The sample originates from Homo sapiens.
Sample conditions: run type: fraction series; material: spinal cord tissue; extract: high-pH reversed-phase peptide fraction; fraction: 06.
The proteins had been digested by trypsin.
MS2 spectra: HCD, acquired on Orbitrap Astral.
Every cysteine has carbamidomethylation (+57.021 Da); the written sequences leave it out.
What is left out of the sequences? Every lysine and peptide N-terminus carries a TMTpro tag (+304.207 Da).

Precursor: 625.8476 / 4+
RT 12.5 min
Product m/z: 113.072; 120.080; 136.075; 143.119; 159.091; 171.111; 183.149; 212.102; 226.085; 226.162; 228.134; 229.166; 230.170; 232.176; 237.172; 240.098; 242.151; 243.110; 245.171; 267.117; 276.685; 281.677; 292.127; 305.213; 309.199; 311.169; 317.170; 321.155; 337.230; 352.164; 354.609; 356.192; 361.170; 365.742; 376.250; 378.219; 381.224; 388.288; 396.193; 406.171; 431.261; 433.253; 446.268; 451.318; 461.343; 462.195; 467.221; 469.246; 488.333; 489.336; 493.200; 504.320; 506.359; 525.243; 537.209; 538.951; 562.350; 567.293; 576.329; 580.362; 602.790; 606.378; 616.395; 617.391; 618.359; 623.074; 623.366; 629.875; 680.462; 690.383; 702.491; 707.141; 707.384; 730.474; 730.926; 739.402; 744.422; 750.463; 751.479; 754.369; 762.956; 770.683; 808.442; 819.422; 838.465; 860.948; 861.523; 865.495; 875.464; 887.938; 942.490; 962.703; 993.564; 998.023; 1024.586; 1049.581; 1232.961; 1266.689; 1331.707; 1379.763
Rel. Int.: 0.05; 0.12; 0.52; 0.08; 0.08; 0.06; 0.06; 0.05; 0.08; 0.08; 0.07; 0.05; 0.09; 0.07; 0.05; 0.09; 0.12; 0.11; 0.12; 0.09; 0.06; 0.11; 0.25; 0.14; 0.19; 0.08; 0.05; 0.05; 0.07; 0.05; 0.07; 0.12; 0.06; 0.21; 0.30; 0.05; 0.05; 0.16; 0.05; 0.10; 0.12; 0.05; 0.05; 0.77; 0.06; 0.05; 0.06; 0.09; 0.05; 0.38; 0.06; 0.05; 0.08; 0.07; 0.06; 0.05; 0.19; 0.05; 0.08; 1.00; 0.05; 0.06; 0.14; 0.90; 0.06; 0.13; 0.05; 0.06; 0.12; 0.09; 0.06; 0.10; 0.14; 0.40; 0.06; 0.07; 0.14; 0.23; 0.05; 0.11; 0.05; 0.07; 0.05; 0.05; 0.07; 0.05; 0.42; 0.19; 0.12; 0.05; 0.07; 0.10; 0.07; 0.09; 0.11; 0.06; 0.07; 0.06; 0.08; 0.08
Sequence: AIQIMYQNLQQDGLEK
Reliability: almost certain, 99%
Close rivals: none
Modified residues: only the fixed ones
Precursor mass error: -1.6 ppm
Explained intensity: 58%
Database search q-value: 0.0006
Organism: Homo sapiens
Fragment ions: 136.075 immonium Y, 143.119 internal-GL-28, 171.111 internal-GL, 226.162 y1^2, 228.134 internal-NL, 242.151 internal-IQ, 243.110 internal-QN, 281.677 y2-18^2, 292.127 internal-YQ, 305.213 intact tag, 356.192 internal-QNL, 376.250 b1, 406.171 internal-YQN, 433.253 y5^2, 451.318 y1, 461.343 a2, 489.336 b2, 537.209 internal-MYQN, 562.350 y2-18, 580.362 y2, 617.391 b3, 730.474 b4, 750.463 y4, 861.523 b5, 865.495 y5, 942.490 y13^2, 993.564 y6, 998.023 y14-17^2, 1024.586 b6, 1266.689 b8, 1331.707 y9-17, 1379.763 b9